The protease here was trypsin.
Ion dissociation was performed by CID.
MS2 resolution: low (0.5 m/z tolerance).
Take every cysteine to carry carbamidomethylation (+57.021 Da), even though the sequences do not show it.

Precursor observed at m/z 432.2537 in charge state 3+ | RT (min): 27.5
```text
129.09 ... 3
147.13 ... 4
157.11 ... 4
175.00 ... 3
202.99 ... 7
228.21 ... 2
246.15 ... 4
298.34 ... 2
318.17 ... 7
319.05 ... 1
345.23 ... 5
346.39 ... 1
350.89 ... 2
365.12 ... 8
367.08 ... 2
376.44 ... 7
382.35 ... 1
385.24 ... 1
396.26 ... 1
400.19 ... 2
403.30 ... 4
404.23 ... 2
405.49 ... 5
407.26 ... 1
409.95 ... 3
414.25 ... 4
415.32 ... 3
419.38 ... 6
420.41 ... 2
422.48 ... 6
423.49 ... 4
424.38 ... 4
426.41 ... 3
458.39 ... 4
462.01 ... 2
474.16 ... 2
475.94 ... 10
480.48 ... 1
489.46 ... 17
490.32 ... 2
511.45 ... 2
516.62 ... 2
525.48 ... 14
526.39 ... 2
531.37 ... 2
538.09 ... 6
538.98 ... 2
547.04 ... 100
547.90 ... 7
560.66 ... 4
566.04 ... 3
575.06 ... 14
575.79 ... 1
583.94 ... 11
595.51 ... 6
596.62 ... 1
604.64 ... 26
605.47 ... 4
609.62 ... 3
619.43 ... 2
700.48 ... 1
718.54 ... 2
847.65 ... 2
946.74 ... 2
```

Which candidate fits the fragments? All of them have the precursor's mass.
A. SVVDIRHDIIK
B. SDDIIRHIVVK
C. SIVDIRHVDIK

B (SDDIIRHIVVK). Matched b and y ions: 5 for A, 18 for B and 6 for C.

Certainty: very strong
Interpreted peaks: 147.13 y1 | 246.15 y2 | 345.23 y3 | 458.39 y4 | 298.34 y5^2+ | 376.44 y6^2+ | 489.46 y8^2+ | 547.04 y9^2+ | 365.12 y9^3+ | 604.64 y10^2+ | 202.99 b2 | 318.17 b3 | 419.38 b7^2+ | 475.94 b8^2+ | 525.48 b9^2+ | 575.06 b10^2+